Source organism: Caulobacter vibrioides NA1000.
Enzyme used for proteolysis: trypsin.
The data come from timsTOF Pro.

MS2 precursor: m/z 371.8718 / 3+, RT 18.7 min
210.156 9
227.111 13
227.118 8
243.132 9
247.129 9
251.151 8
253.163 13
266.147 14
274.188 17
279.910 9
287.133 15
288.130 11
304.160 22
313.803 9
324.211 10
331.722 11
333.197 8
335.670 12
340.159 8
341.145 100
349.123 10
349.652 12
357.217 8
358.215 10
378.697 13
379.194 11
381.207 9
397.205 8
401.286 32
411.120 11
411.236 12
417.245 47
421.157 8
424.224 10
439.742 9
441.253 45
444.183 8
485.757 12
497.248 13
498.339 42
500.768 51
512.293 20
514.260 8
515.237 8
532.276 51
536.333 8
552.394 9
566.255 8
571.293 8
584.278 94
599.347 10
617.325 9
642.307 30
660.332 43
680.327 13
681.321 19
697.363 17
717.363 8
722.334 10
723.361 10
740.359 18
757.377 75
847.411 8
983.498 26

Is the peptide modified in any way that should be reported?
Negative.

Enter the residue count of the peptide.
Residue count: 9.

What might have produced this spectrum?
LSRPQDLER, probability 0.99

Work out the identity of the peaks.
{"y2 +ER": 304.160, "y3 +L": 417.245, "y4 +D": 532.276, "y5 +Q": 660.332, "y6 +P": 757.377, "y6++": 379.194, "y8++ +SR": 500.768, "b6": 697.363, "y2-NH3": 287.133, "y4-H2O": 514.260, "y4-NH3": 515.237, "y6-NH3": 740.359, "y8-NH3": 983.498, "b6-NH3": 680.327, "int. PQD": 341.145, "int. RPQD": 497.248}